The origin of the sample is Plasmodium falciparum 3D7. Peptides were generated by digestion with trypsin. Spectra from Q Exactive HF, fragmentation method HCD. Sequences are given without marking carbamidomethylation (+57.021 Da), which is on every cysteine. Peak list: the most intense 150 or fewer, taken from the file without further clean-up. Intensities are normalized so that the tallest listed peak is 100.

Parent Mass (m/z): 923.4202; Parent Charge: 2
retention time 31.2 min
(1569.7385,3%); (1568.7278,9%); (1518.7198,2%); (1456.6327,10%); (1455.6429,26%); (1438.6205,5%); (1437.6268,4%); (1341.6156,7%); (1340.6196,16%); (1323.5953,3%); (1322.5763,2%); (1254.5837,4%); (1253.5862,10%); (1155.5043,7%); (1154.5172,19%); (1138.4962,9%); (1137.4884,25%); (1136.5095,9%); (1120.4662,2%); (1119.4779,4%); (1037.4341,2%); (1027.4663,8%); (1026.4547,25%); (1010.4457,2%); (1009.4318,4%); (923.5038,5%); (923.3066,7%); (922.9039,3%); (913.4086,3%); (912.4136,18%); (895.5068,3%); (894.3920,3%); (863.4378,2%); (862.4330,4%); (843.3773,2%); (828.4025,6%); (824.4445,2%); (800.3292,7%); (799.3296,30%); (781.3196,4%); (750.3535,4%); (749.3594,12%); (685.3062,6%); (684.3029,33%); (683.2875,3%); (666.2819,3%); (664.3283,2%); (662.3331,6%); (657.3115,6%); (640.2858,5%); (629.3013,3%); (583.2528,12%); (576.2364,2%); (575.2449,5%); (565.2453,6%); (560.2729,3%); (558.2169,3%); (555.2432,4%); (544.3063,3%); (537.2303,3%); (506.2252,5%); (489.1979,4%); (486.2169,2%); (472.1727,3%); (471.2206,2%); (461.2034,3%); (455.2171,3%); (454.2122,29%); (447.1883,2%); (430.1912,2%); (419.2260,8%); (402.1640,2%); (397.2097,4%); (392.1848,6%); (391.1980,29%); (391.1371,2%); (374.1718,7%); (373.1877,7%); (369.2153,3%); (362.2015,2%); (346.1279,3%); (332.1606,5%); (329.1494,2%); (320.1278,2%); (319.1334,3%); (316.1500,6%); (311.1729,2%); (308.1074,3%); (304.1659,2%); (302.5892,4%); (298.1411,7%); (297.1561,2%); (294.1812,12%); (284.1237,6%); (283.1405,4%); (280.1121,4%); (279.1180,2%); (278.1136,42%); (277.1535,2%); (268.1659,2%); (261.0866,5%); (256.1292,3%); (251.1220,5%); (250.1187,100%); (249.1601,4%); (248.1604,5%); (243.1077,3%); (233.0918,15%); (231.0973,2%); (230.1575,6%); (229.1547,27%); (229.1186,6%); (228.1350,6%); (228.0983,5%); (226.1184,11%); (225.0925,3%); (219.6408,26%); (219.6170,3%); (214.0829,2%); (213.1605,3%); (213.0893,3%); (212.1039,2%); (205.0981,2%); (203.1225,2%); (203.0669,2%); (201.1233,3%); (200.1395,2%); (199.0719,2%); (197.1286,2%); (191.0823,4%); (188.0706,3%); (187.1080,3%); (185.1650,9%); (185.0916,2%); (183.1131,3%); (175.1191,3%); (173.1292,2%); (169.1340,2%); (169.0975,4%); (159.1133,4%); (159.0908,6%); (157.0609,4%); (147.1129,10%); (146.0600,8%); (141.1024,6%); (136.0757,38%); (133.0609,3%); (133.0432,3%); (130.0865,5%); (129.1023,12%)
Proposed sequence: NYLDSVQNLDTECFK, confident, 99%
PTMs: only the fixed ones; Protein's organism: Plasmodium falciparum; Order not shown by the fragments: N1-Y2
Peak labels: y1-H2O (129.1023) | y1-NH3 (130.0865) | C(cam) immonium (133.0432) | Y immonium (136.0757) | y1 (147.1129) | int. SV-CO (159.1133) | int. SV-H2O (169.0975) | int. SV (187.1080) | int. VQ-CO (200.1395) | int. LD-CO (201.1233) | int. DS (203.0669) | int. TE-H2O (213.0893) | int. VQ (228.1350) | int. LD (229.1186) | int. TE (231.0973) | int. QN (243.1077) | a2 (250.1187) | a2 isotope (251.1220) | b2-NH3 (261.0866) | y2-NH3 (277.1535) | b2 (278.1136) | b2 isotope (279.1180) | int. CF-CO (280.1121) | y2 (294.1812) | int. LDS-H2O (298.1411) | int. CF (308.1074) | int. LDS (316.1500) | b3-H2O (373.1877) | b3-NH3 (374.1718) | b3 (391.1980) | int. YLD (392.1848) | int. DSVQ (430.1912) | y3 (454.2122) | y3 isotope (455.2171) | int. QNLD (471.2206) | b4-NH3 (489.1979) | b4 (506.2252) | y4-H2O (565.2453) | b5-H2O (575.2449) | b5-NH3 (576.2364) | y4 (583.2528) | y5 (684.3029) | y5 isotope (685.3062) | y6-H2O (781.3196) | y6 (799.3296) | y6 isotope (800.3292) | y7 (912.4136) | y8-NH3 (1009.4318) | y8 (1026.4547) | y8 isotope (1027.4663) | y9-H2O (1136.5095) | y9-NH3 (1137.4884) | y9-NH3 isotope (1138.4962) | y9 (1154.5172) | y10 (1253.5862) | y10 isotope (1254.5837) | y11-NH3 (1323.5953) | y11 (1340.6196) | y11 isotope (1341.6156) | y12-H2O (1437.6268) | y12-NH3 (1438.6205) | y12 (1455.6429) | y13 (1568.7278) | y13 isotope (1569.7385)